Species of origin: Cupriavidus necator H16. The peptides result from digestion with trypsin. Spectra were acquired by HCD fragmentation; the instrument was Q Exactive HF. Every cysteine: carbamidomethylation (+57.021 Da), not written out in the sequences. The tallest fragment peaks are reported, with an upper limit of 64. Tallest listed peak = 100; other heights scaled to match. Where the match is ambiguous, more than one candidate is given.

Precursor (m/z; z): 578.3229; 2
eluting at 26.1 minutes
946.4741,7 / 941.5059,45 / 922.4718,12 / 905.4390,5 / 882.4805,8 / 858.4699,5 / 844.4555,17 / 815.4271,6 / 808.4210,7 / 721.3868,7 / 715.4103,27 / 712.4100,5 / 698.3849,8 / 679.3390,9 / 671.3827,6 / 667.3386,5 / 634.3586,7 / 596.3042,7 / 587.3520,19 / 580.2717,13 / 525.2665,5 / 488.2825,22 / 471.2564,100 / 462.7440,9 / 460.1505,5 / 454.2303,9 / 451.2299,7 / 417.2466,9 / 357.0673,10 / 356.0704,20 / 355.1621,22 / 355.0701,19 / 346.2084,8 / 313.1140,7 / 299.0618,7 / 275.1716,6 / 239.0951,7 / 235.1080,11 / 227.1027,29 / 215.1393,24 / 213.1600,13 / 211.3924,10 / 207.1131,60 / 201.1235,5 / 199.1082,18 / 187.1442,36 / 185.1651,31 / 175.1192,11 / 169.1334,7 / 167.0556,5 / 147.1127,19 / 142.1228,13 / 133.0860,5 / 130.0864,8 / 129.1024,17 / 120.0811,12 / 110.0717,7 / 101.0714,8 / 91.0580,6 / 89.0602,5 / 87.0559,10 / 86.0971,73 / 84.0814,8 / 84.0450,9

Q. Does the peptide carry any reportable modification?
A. No modifications to list.

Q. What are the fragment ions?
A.
| m/z | ion |
|---|---|
| 84.0450 | imm(E-H2O) |
| 84.0814 | imm(K-NH3) |
| 86.0971 | imm(L/I) |
| 101.0714 | imm(Q) |
| 129.1024 | y1-H2O |
| 130.0864 | y1-NH3 |
| 147.1127 | y1 |
| 187.1442 | a2 |
| 199.1082 | internal TP |
| 215.1393 | b2 |
| 227.1027 | internal PE |
| 275.1716 | y2 |
| 346.2084 | y3 |
| 355.1621 | internal PEQ |
| 417.2466 | y4 |
| 454.2303 | internal PEQV |
| 462.7440 | y9-NH3++ |
| 471.2564 | y9++ |
| 488.2825 | y5 |
| 525.2665 | internal PEQVA |
| 587.3520 | y6 |
| 596.3042 | internal PEQVAA |
| 698.3849 | y7-NH3 |
| 715.4103 | y7 |
| 721.3868 | b7-H2O |
| 844.4555 | y8 |
| 941.5059 | y9 |

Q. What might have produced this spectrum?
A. LTPEQVAAAQK, probability 0.99